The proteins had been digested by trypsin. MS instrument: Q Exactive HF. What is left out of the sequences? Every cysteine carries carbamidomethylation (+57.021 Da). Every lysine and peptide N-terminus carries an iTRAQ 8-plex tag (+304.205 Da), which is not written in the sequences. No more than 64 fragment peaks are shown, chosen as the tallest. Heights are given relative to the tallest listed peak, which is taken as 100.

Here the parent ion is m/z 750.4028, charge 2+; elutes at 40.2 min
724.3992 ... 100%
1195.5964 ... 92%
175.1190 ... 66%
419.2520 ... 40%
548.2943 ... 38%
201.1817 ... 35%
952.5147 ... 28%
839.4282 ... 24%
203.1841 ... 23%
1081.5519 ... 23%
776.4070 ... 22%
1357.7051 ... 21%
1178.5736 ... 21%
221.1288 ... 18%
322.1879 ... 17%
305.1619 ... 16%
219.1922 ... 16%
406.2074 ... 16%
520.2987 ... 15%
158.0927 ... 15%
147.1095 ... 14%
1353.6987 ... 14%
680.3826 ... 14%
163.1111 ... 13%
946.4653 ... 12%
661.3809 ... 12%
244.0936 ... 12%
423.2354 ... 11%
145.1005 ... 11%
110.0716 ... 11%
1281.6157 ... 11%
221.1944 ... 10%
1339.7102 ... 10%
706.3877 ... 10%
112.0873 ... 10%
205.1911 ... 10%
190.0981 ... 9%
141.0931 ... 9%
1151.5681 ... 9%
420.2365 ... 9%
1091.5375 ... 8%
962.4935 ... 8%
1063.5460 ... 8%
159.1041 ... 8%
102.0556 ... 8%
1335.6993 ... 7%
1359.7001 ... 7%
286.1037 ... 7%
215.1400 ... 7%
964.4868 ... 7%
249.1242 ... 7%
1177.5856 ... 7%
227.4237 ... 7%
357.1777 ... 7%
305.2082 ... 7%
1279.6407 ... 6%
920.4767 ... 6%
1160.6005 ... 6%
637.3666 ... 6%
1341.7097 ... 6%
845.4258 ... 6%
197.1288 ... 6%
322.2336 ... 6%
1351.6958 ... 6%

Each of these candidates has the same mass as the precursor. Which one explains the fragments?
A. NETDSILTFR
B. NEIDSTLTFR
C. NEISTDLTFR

The answer is B, NEIDSTLTFR.

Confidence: almost certain, 99%
Peak labels:
175.1190,y1
322.1879,y2
423.2354,y3
637.3666,y5
724.3992,y6
839.4282,y7
952.5147,y8
1081.5519,y9
419.2520,b1
548.2943,b2
661.3809,b3
776.4070,b4
964.4868,b6
158.0927,y1-NH3
305.1619,y2-NH3
406.2074,y3-NH3
706.3877,y6-H2O
1063.5460,y9-H2O
845.4258,b5-H2O
1160.6005,b8-H2O
520.2987,a2
197.1288,int TL-H2O
215.1400,int TL
221.1288,int TF-CO
249.1242,int TF
102.0556,Imm-E
112.0873,Imm-R-NH3